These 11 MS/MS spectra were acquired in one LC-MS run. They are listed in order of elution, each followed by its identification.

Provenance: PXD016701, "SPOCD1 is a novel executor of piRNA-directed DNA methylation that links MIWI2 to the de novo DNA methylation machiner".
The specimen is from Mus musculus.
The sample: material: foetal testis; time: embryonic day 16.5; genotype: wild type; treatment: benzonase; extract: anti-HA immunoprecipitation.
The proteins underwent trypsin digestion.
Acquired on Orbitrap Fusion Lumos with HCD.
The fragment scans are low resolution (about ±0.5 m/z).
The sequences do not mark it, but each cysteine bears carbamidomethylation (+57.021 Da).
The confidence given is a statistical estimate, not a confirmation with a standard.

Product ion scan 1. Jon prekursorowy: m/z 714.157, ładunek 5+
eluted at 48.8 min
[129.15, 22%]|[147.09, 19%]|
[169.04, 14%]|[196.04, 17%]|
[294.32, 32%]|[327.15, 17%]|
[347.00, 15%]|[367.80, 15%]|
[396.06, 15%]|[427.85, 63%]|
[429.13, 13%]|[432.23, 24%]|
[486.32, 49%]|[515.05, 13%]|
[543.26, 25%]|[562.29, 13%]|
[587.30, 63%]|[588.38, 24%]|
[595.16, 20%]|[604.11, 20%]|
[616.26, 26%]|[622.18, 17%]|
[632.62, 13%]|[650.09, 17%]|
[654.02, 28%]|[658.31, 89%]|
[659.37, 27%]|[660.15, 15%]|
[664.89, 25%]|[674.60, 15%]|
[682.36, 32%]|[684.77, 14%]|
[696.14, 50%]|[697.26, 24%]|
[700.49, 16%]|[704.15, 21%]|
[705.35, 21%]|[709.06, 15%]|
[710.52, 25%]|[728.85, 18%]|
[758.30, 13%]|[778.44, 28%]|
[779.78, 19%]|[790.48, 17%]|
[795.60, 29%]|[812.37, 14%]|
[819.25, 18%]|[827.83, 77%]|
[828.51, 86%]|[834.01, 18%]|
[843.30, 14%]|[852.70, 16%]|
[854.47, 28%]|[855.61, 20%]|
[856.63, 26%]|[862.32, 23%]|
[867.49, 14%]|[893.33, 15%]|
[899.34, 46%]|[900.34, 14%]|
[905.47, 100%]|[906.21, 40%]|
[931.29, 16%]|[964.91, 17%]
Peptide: TPKPGNPSSEESSKEVPSCKQELSEPVATGGKPK
Assignment confidence: 90%
Modified residues: only the fixed ones; Theoretical neutral mass: 3565.7570 Da; Intensity explained: 39%
Ions assigned: 147.09 [y1+ +K] | 429.13 [y4+ +GKP] | 486.32 [y5+ +G] | 587.30 [y6+ +T] | 294.32 [y6++] | 658.31 [y7+ +A] | 854.47 [y9+ +PV] | 427.85 [y9++] | 327.15 [b3+ +TPK] | 595.16 [b6+ +PGN] | 778.44 [b15++] | 827.83 [b16++ +V] | 905.47 [b25+++] | 129.15 [y1-H2O+] | 588.38 [y6+ 13C] | 659.37 [y7+ 13C]

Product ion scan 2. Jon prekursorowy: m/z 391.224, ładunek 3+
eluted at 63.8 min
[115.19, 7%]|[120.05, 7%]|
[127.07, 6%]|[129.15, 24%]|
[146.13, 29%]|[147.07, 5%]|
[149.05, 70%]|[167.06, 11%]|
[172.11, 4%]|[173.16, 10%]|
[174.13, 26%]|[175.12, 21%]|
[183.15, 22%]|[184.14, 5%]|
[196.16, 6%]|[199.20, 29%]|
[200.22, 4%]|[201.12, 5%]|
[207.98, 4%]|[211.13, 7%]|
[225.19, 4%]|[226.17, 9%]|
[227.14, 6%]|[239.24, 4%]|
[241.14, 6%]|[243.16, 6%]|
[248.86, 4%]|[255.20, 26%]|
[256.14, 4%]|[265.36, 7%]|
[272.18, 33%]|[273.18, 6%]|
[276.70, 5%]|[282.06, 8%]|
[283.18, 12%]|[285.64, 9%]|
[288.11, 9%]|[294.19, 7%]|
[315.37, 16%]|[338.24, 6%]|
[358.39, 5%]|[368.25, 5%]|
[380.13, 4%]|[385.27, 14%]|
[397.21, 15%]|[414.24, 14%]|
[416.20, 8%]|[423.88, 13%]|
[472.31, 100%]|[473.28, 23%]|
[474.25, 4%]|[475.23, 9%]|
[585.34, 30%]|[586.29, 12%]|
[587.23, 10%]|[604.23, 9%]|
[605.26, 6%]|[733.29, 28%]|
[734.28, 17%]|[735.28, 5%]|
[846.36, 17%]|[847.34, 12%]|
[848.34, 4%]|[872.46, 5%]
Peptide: DLLNELEVVK
Assignment confidence: 99%
Modified residues: none; Theoretical neutral mass: 1170.6496 Da; Intensity explained: 27%
Ions assigned: 173.16 [y3++ +VVK] | 294.19 [y5++ +LE] | 416.20 [y7++ +NE] | 472.31 [y8++ +L] | 585.34 [b5+] | 414.24 [b7++ +LE] | 129.15 [y1-H2O+] | 211.13 [b2-H2O+] | 201.12 [a2+] | 385.27 [precursor-H2O+++] | 586.29 [b5+ 13C]

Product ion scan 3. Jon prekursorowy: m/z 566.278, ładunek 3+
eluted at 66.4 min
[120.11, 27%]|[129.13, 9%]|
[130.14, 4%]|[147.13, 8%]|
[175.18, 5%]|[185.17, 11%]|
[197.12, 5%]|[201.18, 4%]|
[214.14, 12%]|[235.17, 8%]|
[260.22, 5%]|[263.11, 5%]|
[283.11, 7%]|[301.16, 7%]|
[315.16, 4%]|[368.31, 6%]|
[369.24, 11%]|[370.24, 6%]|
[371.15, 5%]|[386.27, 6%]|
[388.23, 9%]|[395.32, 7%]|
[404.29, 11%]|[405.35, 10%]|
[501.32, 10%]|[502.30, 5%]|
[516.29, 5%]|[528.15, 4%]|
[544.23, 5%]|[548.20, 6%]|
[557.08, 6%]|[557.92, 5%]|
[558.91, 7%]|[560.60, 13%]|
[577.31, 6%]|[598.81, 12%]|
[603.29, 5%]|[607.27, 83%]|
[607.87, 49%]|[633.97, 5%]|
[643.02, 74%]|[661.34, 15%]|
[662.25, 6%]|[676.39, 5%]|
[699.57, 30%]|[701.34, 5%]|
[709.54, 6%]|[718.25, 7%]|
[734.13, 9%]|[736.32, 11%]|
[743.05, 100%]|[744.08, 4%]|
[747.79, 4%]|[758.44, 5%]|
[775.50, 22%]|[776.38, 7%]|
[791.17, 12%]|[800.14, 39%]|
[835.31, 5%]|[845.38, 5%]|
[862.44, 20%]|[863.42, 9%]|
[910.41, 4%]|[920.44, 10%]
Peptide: FDEKESVSNCIQLK
Assignment confidence: 99%
Modified residues: only the fixed ones; Theoretical neutral mass: 1695.8138 Da; Intensity explained: 24%
Ions assigned: 147.13 [y1+ +K] | 260.22 [y2+ +L] | 388.23 [y3+ +Q] | 501.32 [y4+ +I] | 661.34 [y5+ +C] | 862.44 [y7+ +SN] | 263.11 [b2+ +FD] | 736.32 [b6+] | 835.31 [b7+ +V] | 598.81 [b10++ +SNC] | 129.13 [y1-H2O+] | 845.38 [y7-NH3+] | 235.17 [a2+] | 775.50 [y6+ or y13++] | 560.60 [precursor-H2O+++] | 120.11 [F immonium] | 662.25 [y5+ 13C] | 863.42 [y7+ 13C]

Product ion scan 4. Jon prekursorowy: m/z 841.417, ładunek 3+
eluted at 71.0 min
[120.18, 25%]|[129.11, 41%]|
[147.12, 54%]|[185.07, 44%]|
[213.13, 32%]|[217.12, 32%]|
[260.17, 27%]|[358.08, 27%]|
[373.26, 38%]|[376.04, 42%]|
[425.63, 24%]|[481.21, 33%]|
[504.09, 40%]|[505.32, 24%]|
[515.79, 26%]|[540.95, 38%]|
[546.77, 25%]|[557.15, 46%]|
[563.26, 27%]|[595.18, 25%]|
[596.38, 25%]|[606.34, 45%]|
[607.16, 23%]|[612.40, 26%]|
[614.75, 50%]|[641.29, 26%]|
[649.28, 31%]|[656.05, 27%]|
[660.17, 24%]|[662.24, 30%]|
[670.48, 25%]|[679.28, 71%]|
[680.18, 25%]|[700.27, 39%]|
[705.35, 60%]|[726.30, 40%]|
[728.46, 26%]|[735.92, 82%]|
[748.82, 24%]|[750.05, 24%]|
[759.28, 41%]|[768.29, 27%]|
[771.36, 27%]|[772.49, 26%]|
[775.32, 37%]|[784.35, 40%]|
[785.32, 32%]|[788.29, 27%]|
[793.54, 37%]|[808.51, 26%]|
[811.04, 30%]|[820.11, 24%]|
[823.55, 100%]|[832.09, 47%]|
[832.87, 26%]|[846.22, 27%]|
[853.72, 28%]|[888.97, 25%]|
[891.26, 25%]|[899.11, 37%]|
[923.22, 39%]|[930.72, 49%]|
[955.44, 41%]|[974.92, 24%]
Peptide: MPFQASPGGKGEGGGATTSAQVM[Oxidation]VIK
Assignment confidence: 90%
Modified residues: oxidation on M23; Theoretical neutral mass: 2521.2305 Da; Intensity explained: 21%
Ions assigned: 147.12 [y1+ +K] | 260.17 [y2+ +I] | 891.26 [y8+] | 853.72 [y18++] | 930.72 [y20++ +PG] | 974.92 [y21++ +S] | 376.04 [b3+ +MPF] | 504.09 [b4+ +Q] | 662.24 [b6+ +AS] | 759.28 [b7+ +P] | 129.11 [y1-H2O+] | 358.08 [b3-H2O+] | 788.29 [a8+] | 120.18 [F immonium]

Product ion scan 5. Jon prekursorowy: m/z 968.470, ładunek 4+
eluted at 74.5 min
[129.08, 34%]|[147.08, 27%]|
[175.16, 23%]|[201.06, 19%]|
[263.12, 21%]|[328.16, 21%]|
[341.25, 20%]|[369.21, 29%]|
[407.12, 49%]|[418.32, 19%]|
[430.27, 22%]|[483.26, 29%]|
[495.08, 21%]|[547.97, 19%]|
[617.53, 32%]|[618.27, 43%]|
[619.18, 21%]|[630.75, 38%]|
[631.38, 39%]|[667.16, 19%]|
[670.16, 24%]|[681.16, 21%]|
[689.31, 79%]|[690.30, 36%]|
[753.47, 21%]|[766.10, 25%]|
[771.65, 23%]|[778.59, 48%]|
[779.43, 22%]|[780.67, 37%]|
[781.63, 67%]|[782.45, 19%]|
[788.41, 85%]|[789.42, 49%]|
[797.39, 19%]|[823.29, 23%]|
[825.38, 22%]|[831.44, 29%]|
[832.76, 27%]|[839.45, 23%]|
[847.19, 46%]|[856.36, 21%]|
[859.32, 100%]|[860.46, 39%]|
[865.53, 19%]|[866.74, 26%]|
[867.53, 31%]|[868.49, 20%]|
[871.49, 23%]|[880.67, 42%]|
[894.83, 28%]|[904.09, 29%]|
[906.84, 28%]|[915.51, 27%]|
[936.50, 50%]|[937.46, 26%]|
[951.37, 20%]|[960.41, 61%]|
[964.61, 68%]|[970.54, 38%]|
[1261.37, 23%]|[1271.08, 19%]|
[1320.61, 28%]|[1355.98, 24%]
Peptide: GASCSGEEEGARLPEGKPVQVATPMVASSEAVAAEKDR
Assignment confidence: 99%
Modified residues: only the fixed ones; Theoretical neutral mass: 3869.8524 Da; Intensity explained: 35%
Ions assigned: 175.16 [y1+ +R] | 418.32 [y3+ +KD] | 618.27 [y5+ +AE] | 689.31 [y6+ +A] | 788.41 [y7+ +V] | 859.32 [y8+ +A] | 430.27 [y8++] | 617.53 [y12++] | 831.44 [y16++] | 129.08 [b2+ +GA] | 766.10 [b15++] | 906.84 [b18++ +GKP] | 847.19 [b25+++] | 904.09 [b27+++ +VA] | 619.18 [y5+ 13C] | 690.30 [y6+ 13C] | 789.42 [y7+ 13C] | 860.46 [y8+ 13C]

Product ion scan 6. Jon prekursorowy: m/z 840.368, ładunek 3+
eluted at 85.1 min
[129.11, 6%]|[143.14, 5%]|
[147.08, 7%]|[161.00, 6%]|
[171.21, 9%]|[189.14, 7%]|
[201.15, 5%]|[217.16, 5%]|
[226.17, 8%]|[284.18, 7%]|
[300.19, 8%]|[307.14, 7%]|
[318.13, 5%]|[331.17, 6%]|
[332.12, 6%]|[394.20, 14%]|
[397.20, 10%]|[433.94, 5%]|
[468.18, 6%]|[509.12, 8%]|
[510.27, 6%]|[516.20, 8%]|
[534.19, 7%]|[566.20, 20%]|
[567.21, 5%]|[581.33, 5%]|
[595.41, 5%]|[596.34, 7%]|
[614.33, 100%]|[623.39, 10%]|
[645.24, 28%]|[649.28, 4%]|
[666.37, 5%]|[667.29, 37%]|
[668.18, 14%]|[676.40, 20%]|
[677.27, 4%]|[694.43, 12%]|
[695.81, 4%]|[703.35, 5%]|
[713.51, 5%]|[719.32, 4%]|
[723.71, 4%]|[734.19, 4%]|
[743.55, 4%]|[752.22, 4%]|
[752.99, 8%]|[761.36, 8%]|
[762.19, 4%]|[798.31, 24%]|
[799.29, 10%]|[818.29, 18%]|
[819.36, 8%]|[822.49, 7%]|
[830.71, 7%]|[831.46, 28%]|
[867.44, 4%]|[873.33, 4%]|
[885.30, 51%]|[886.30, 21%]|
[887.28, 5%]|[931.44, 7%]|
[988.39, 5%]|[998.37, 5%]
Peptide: TSESEPKNFTDDLGLSMTGDSCK
Assignment confidence: 99%
Modified residues: only the fixed ones; Theoretical neutral mass: 2518.0839 Da; Intensity explained: 47%
Ions assigned: 147.08 [y1+ +K] | 307.14 [y2+ +C] | 394.20 [y3+ +S] | 509.12 [y4+ +D] | 566.20 [y5+ +G] | 667.29 [y6+ +T] | 798.31 [y7+ +M] | 885.30 [y8+ +S] | 998.37 [y9+ +L] | 189.14 [b2+ +TS] | 318.13 [b3+ +E] | 534.19 [b5+ +SE] | 873.33 [b8+ +PKN] | 676.40 [b12++] | 761.36 [b14++ +LG] | 818.29 [b15++ +L] | 129.11 [y1-H2O+] | 649.28 [y6-H2O+] | 300.19 [b3-H2O+] | 516.20 [b5-H2O+] | 161.00 [a2+] | 567.21 [y5+ 13C] | 668.18 [y6+ 13C] | 799.29 [y7+ 13C] | 886.30 [y8+ 13C]

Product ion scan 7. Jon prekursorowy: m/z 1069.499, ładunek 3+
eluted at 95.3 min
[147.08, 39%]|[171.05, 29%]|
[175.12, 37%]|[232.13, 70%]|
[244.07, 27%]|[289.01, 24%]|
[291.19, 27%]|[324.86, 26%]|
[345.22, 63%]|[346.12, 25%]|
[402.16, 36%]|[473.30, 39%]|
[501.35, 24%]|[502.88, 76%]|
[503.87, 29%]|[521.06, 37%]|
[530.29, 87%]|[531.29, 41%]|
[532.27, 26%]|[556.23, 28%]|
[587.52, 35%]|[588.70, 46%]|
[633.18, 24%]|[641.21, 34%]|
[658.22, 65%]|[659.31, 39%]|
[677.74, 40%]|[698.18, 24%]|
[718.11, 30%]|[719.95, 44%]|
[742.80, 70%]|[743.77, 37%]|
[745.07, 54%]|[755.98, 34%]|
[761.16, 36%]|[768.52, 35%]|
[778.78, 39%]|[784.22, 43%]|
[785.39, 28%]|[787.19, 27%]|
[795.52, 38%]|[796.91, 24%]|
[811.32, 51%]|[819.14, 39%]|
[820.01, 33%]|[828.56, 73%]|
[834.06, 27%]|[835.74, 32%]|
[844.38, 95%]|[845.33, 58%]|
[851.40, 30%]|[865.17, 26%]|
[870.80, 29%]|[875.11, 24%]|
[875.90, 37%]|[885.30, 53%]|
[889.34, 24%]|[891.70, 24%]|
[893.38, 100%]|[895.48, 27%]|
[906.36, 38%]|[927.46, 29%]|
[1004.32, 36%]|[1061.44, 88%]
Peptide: VASGNDHLVM[Oxidation]LTNDGDLYTLGCGEQGQLGR
Assignment confidence: 99%
Modified residues: oxidation on M10; Theoretical neutral mass: 3205.4768 Da; Intensity explained: 40%
Ions assigned: 175.12 [y1+ +R] | 232.13 [y2+ +G] | 345.22 [y3+ +L] | 473.30 [y4+ +Q] | 530.29 [y5+ +G] | 658.22 [y6+ +Q] | 844.38 [y8+ +GE] | 1004.32 [y9+ +C] | 502.88 [y9++] | 1061.44 [y10+ +G] | 834.06 [y15++] | 171.05 [b2+ +VA] | 893.38 [b9+] | 828.56 [b16++] | 885.30 [b17++ +L] | 531.29 [y5+ 13C] | 845.33 [y8+ 13C]

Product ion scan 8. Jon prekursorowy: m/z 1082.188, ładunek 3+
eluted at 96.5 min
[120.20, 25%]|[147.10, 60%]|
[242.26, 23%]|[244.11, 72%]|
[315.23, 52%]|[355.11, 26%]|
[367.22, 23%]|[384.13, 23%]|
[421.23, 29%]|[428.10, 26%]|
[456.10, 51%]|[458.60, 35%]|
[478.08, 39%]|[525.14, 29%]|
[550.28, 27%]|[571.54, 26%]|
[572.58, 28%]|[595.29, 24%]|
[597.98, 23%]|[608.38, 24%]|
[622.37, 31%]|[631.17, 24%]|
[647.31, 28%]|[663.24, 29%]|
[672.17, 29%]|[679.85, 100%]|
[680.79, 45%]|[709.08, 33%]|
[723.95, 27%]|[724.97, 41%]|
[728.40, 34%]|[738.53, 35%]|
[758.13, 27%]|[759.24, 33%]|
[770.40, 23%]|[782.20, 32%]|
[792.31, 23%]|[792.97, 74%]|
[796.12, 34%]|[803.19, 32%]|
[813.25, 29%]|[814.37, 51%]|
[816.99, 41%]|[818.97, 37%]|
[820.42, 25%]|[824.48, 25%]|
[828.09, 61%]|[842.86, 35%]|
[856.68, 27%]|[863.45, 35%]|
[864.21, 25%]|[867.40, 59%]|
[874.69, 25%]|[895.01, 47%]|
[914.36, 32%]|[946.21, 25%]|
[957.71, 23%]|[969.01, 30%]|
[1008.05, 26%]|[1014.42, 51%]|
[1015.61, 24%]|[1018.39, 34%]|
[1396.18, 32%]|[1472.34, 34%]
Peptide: FGPPGPGTQGRPAGVADGPAAATAEFASCSFAPK
Assignment confidence: 90%
Modified residues: only the fixed ones; Theoretical neutral mass: 3243.5407 Da; Intensity explained: 26%
Ions assigned: 147.10 [y1+ +K] | 244.11 [y2+ +P] | 315.23 [y3+ +A] | 355.11 [y6++ +CSF] | 796.12 [y7+ +S] | 867.40 [y8+ +A] | 1014.42 [y9+ +F] | 813.25 [y16++] | 1472.34 [y31++] | 456.10 [b5+] | 782.20 [b17++] | 428.10 [a5+] | 525.14 [a6+] | 1015.61 [y9+ 13C]

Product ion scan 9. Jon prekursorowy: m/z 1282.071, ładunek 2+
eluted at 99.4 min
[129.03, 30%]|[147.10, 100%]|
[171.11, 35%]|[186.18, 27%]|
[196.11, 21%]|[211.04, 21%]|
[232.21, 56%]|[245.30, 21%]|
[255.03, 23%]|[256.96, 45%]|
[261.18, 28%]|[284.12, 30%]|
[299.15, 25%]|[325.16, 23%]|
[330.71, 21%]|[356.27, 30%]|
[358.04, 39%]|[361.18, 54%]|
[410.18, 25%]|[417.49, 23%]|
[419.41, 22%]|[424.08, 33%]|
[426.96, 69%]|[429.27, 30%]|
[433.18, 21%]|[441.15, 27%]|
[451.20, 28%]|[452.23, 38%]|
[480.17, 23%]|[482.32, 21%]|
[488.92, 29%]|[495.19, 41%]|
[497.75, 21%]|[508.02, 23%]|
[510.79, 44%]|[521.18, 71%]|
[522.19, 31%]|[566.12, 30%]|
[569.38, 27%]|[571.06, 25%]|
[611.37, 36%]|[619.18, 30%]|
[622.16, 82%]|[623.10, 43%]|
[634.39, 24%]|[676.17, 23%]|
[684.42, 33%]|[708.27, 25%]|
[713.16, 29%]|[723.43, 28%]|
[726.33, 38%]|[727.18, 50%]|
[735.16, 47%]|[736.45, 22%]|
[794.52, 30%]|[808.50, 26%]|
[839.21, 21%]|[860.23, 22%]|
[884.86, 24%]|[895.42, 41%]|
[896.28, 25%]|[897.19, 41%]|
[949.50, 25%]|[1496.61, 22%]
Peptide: LGLGQAADYNYLAM[Oxidation]GNCITCEGR
Assignment confidence: 90%
Modified residues: oxidation on M14; Theoretical neutral mass: 2562.1301 Da; Intensity explained: 32%
Ions assigned: 232.21 [y2+ +GR] | 361.18 [y3+ +E] | 521.18 [y4+ +C] | 622.16 [y5+ +T] | 735.16 [y6+ +I] | 895.42 [y7+ +C] | 171.11 [b2+ +LG] | 284.12 [b3+ +L] | 611.37 [b7+] | 726.33 [b8+ +D] | 451.20 [b5-H2O+] | 452.23 [b5-NH3+] | 708.27 [b8-H2O+] | 522.19 [y4+ 13C] | 623.10 [y5+ 13C] | 896.28 [y7+ 13C]

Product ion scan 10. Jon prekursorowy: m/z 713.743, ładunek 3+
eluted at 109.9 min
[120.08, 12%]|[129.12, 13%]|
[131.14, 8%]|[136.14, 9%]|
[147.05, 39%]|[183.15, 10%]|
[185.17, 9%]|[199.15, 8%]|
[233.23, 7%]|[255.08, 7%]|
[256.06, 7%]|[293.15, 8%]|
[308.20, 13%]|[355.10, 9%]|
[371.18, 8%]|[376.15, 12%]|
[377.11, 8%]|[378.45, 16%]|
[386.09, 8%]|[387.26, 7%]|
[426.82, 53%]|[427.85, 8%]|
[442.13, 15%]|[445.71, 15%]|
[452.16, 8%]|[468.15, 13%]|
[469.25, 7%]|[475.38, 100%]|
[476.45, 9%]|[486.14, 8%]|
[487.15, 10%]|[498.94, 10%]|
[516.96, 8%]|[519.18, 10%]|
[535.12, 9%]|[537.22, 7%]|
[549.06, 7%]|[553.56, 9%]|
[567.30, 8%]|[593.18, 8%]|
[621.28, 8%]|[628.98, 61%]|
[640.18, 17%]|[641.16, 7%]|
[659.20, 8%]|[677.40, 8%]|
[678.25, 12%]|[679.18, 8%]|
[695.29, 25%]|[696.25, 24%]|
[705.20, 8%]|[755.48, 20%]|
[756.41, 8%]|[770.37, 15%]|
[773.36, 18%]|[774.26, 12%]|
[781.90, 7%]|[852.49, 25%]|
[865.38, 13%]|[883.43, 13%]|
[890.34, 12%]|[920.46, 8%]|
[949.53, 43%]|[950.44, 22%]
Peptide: VTQSPGTVIPPLPPPSSVLPR
Assignment confidence: 90%
Modified residues: none; Theoretical neutral mass: 2138.2099 Da; Intensity explained: 43%
Ions assigned: 755.48 [y7+] | 378.45 [y7++] | 852.49 [y8+ +P] | 426.82 [y8++] | 949.53 [y9+ +P] | 475.38 [y9++] | 628.98 [y12++ +PPL] | 770.37 [b8+] | 883.43 [b9+ +I] | 255.08 [y2-NH3+] | 183.15 [b2-H2O+] | 865.38 [b9-H2O+] | 756.41 [y7+ 13C] | 950.44 [y9+ 13C]

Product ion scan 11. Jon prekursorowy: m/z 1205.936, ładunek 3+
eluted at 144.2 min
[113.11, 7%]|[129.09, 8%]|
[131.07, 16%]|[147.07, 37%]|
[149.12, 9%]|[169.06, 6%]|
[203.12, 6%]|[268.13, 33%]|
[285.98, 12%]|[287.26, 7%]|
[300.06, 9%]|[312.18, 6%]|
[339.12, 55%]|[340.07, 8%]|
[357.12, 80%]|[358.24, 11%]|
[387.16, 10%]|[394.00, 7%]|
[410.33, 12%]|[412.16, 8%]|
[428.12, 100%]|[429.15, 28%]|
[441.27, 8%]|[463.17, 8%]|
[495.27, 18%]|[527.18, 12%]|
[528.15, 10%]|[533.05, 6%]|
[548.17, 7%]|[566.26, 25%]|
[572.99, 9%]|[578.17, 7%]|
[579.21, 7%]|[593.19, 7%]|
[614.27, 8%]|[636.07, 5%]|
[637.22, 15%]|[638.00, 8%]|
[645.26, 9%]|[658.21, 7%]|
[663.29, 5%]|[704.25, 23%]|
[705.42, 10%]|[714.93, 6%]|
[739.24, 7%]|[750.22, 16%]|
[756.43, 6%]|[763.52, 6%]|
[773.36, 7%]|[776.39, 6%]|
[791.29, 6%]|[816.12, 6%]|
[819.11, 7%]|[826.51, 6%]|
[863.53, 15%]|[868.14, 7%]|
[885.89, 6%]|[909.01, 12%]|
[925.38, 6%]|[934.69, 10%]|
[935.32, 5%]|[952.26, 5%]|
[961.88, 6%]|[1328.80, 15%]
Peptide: [Acetyl]-AATAAVSPSDYLQPAAATTQDSQPSPLALLAATCSK
Assignment confidence: 90%
Modified residues: acetylation on the N-terminus; Theoretical neutral mass: 3614.7774 Da; Intensity explained: 61%
Ions assigned: 147.07 [y1+ +K] | 394.00 [y3+ +CS] | 495.27 [y4+ +T] | 566.26 [y5+ +A] | 637.22 [y6+ +A] | 750.22 [y7+ +L] | 863.53 [y8+ +L] | 934.69 [y9+ +A] | 572.99 [y11++ +PL] | 1328.80 [y13+ +PS] | 285.98 [b3+ +[Acetyl]-AAT] | 357.12 [b4+ +A] | 428.12 [b5+ +A] | 527.18 [b6+ +V] | 614.27 [b7+ +S] | 129.09 [y1-H2O+] | 548.17 [y5-H2O+] | 268.13 [b3-H2O+] | 339.12 [b4-H2O+] | 358.24 [b4+ 13C] | 429.15 [b5+ 13C]